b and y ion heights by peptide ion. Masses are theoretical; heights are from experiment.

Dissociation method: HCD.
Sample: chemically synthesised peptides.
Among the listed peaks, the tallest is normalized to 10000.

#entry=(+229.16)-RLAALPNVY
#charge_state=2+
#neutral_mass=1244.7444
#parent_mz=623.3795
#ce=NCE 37
mass,norm. int.,ion
182.0812,700,y1+
281.1496,400,y2+
321.2184,600,b4++
377.7605,2000,b5++
386.2713,300,b1+
426.2869,2700,b6++
483.3083,10000,b7++
492.2453,600,y4+
532.8425,1200,b8++
570.3925,300,b3+
641.4296,2000,b4+
754.5137,4099,b5+
851.5665,100,b6+
965.6094,5601,b7+
1064.6777,100,b8+
END

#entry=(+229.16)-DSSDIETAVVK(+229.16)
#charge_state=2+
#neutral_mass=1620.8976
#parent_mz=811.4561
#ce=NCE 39
mass,norm. int.,ion
345.1971,3301,b1+
376.2757,8999,y1+
432.2292,1300,b2+
475.3441,4399,y2+
519.2612,900,b3+
574.4125,1899,y3+
634.2881,10000,b4+
645.4497,1500,y4+
746.4974,1600,y5+
747.3722,2200,b5+
875.5400,1200,y6+
876.4148,2800,b6+
977.4625,1899,b7+
988.6240,1400,y7+
1048.4996,2500,b8+
1147.5680,2300,b9+
1190.6830,200,y9+
1246.6365,1000,b10+
1277.7150,500,y10+
END

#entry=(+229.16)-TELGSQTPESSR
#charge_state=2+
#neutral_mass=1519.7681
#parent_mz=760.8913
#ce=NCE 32
mass,norm. int.,ion
175.1190,4700,y1+
262.1510,1000,y2+
331.2179,4800,b1+
349.1830,8301,y3+
460.2605,10000,b2+
478.2256,200,y4+
573.3445,5801,b3+
575.2784,4900,y5+
630.3660,2400,b4+
676.3260,2100,y6+
717.3980,2300,b5+
804.3846,1200,y7+
845.4566,4700,b6+
891.4166,1899,y8+
946.5043,9102,b7+
948.4381,6401,y9+
1061.5222,5498,y10+
1172.5996,3899,b9+
1190.5648,3601,y11+
1259.6317,700,b10+
1346.6637,1700,b11+
END

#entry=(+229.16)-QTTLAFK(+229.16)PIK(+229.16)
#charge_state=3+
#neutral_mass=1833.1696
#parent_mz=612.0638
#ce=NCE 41
mass,norm. int.,ion
120.0811,900,immonium F
358.2288,3401,b1+
376.2757,7598,y1+
459.2765,1200,b2+
472.3389,600,y4++
489.3598,1000,y2+
545.8730,800,y5++
560.3242,2200,b3+
581.3916,1000,y6++
586.4125,10000,y3+
624.8895,1600,b7++
637.9337,500,y7++
673.4082,2400,b4+
688.4575,700,y8++
738.9813,1200,y9++
744.4453,2700,b5+
891.5137,2000,b6+
1161.7760,400,y6+
END

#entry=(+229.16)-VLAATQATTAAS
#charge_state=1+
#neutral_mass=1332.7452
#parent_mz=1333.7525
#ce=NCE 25
mass,norm. int.,ion
329.2386,1200,b1+
442.3227,1700,b2+
513.3598,2700,b3+
584.3969,3799,b4+
649.3151,200,y7+
685.4446,3301,b5+
750.3629,100,y8+
813.5032,5000,b6+
884.5403,7402,b7+
985.5880,5698,b8+
1005.5211,300,y11+
1086.6356,4800,b9+
1157.6727,6201,b10+
1228.7098,10000,b11+
END

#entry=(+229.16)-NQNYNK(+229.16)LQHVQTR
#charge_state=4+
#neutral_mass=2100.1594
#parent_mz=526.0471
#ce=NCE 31
mass,norm. int.,ion
175.1190,4500,y1+
276.1666,500,y2+
320.6799,3301,y5++
344.2131,1200,b1+
404.2252,4399,y3+
441.2512,900,y7++
472.2717,1899,b2+
503.2936,5801,y4+
533.6317,3301,b9+++
566.6544,1000,b10+++
586.3146,7002,b3+
609.3406,900,b11+++
610.8430,9199,b6++
619.8802,2800,y8++
640.3525,10000,y5+
667.3851,4299,b7++
676.9016,3601,y9++
731.4144,6899,b8++
749.3780,1300,b4+
758.4333,1000,y10++
768.4111,3799,y6+
881.4952,1300,y7+
END

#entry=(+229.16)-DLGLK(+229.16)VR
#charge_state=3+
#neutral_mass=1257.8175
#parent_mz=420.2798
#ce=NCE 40
mass,norm. int.,ion
175.1190,10000,y1+
274.1874,700,y2+
345.1971,6401,b1+
401.2790,900,y5++
457.8211,4500,y6++
458.2812,900,b2+
493.3260,4099,b5++
515.3027,7598,b3+
628.3867,2200,b4+
801.5508,700,y5+
END

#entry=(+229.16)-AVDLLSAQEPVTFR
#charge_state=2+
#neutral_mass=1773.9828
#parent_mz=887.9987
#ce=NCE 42
mass,norm. int.,ion
175.1190,5400,y1+
301.2073,9102,b1+
322.1874,1300,y2+
400.2757,2200,b2+
423.2350,800,y3+
515.3027,10000,b3+
522.3035,100,y4+
619.3562,4199,y5+
628.3867,3000,b4+
741.4708,1700,b5+
748.3988,200,y6+
828.5028,1000,b6+
876.4574,200,y7+
899.5400,500,b7+
947.4945,400,y8+
1027.5985,500,b8+
1034.5265,700,y9+
1147.6106,400,y10+
1156.6411,400,b9+
1260.6947,1000,y11+
1375.7216,200,y12+
END

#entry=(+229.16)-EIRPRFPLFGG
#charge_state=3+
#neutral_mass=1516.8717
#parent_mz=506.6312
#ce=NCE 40
mass,norm. int.,ion
133.0608,7046,y2+
280.1292,3408,y3+
314.7026,4319,b3++
359.2128,10000,b1+
441.2796,2727,b5++
472.2969,2046,b2+
490.2660,682,y5+
514.8138,682,b6++
523.7983,227,y9++
563.3401,2954,b7++
580.3404,6362,y10++
619.8822,4092,b8++
628.3979,682,b3+
637.3344,454,y6+
693.4164,454,b9++
890.4883,4092,y8+
END

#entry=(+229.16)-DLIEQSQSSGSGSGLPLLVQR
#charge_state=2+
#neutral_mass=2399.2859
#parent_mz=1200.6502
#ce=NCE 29
mass,norm. int.,ion
175.1190,2900,y1+
303.1775,2600,y2+
345.1971,5098,b1+
402.2459,2600,y3+
458.2812,5400,b2+
515.3300,1801,y4+
571.3653,7402,b3+
628.4141,400,y5+
700.4079,7598,b4+
725.4669,10000,y6+
828.4664,5498,b5+
838.5509,700,y7+
895.5724,1700,y8+
915.4985,2800,b6+
982.6044,1000,y9+
1039.6259,2200,y10+
1043.5570,3501,b7+
1126.6578,1100,y11+
1130.5891,2400,b8+
1183.6793,3501,y12+
1217.6211,1600,b9+
1270.7114,3501,y13+
1274.6426,1100,b10+
1357.7434,4800,y14+
1361.6746,1300,b11+
1418.6960,700,b12+
1485.8020,2400,y15+
1505.7281,900,b13+
1562.7495,1400,b14+
1572.8340,5098,y16+
1675.8336,5698,b15+
1700.8926,3701,y17+
1829.9352,4399,y18+
1943.0193,1500,y19+
1999.0546,900,b18+
END

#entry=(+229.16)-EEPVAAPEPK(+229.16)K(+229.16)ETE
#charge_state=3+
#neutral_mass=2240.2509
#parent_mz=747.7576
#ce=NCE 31
mass,norm. int.,ion
359.2128,1818,b1+
488.2554,5454,b2+
595.3633,10000,y6++
684.3766,1818,b4+
708.4109,5454,y8++
743.9295,2727,y9++
755.4137,2727,b5+
779.4481,1818,y10++
826.4508,3635,b6+
877.5087,4546,y12++
1052.5461,1818,b8+
1189.7192,909,y6+
END

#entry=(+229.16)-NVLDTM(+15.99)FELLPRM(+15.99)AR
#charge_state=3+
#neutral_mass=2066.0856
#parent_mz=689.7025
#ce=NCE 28
mass,norm. int.,ion
175.1190,3635,y1+
246.1561,909,y2+
344.2131,2727,b1+
436.7604,2727,y7++
443.2816,2727,b2+
556.3656,2727,b3+
646.3453,909,y5+
671.3926,10000,b4+
698.8574,1818,y11++
772.4402,2727,b5+
919.4756,2727,b6+
1195.5867,909,b8+
END